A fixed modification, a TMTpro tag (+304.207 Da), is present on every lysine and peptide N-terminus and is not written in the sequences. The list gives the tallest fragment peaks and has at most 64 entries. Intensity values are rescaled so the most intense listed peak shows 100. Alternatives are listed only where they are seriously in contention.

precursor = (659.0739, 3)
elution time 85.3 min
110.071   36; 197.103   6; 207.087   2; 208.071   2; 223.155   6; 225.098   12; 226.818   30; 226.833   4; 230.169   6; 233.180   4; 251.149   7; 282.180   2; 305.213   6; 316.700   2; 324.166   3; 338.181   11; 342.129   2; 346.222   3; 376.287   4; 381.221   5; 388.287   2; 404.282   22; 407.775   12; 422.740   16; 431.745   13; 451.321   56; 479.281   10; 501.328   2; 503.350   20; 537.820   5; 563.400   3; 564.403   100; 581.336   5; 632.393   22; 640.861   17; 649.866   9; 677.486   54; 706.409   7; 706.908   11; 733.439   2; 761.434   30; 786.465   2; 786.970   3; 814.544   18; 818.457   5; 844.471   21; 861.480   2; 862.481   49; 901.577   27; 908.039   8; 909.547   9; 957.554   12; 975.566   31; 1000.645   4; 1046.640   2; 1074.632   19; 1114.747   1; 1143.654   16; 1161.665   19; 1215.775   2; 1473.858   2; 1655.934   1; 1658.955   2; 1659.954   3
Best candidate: VVEETLVSHLLK [0.99]
Modifications: only the fixed ones
Calculated monoisotopic mass: 1974.2011 Da
Precursor error: -0.6 ppm
Backbone bonds with an ion: 11 of 11
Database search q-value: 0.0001
Order not fixed by the main ion series: none
Peaks accounted for: [(110.071, "immonium H"), (197.103, "int SH-CO"), (207.087, "int SH-H2O"), (223.155, "int HL-CO"), (225.098, "int SH"), (251.149, "int HL"), (305.213, "cleaved tag"), (324.166, "int VSH"), (338.181, "int SHL"), (376.287, "a1"), (404.282, "b1"), (407.775, "y4^2+"), (451.321, "y1"), (503.350, "b2"), (564.403, "y2"), (632.393, "b3"), (640.861, "b9-H2O^2+"), (649.866, "b9^2+"), (677.486, "y3"), (706.409, "b10^2+"), (706.908, "b10^2+ iso1"), (733.439, "a4"), (761.434, "b4"), (786.465, "y11^2+"), (786.970, "y11^2+ iso1"), (814.544, "y4"), (844.471, "b5-H2O"), (862.481, "b5"), (901.577, "y5"), (957.554, "b6-H2O"), (975.566, "b6"), (1000.645, "y6"), (1046.640, "a7"), (1074.632, "b7"), (1143.654, "b8-H2O"), (1161.665, "b8")]

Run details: The protease here was trypsin. Instrument of acquisition: Orbitrap Fusion Lumos.